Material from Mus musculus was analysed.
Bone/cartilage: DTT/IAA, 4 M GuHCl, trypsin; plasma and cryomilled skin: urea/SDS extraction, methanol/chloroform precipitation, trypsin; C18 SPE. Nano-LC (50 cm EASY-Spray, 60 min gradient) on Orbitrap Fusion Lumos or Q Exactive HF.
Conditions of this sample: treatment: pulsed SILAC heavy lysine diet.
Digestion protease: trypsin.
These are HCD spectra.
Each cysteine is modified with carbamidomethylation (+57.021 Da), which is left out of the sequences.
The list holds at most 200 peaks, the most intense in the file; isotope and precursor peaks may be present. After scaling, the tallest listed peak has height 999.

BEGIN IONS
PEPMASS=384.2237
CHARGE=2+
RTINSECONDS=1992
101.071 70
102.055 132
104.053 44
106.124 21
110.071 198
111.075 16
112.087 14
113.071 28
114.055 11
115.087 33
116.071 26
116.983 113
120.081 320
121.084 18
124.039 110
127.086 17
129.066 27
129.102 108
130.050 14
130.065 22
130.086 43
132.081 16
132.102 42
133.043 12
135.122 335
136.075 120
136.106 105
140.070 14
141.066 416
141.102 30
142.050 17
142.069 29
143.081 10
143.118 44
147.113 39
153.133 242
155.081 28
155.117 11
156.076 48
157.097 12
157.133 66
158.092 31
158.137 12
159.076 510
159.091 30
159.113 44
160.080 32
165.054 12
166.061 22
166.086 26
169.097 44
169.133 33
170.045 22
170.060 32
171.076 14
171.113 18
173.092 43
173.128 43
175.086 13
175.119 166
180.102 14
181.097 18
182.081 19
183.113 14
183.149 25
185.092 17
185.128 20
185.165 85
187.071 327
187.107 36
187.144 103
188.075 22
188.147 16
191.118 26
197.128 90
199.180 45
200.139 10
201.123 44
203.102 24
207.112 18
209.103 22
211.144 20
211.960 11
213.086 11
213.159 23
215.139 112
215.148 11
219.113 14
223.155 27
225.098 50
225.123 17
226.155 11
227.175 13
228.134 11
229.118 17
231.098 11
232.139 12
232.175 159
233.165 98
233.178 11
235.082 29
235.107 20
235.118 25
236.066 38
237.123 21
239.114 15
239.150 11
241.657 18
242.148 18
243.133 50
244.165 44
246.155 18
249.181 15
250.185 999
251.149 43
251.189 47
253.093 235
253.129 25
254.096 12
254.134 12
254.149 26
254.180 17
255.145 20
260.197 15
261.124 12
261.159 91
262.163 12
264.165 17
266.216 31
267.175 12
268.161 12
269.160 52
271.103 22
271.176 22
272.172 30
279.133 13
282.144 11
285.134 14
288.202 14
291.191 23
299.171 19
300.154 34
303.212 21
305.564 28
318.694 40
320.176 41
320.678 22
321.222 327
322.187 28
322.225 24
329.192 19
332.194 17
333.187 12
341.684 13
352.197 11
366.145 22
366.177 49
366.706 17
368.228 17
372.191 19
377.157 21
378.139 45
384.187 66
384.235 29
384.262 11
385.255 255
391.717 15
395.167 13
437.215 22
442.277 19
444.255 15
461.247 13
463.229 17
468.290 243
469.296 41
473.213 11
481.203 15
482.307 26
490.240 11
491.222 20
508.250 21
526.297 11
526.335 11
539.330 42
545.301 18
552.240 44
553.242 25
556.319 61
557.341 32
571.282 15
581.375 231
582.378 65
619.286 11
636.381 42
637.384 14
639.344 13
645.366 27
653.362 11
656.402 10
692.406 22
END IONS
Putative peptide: no peptide assigned
Precursor neutral mass: 766.433 Da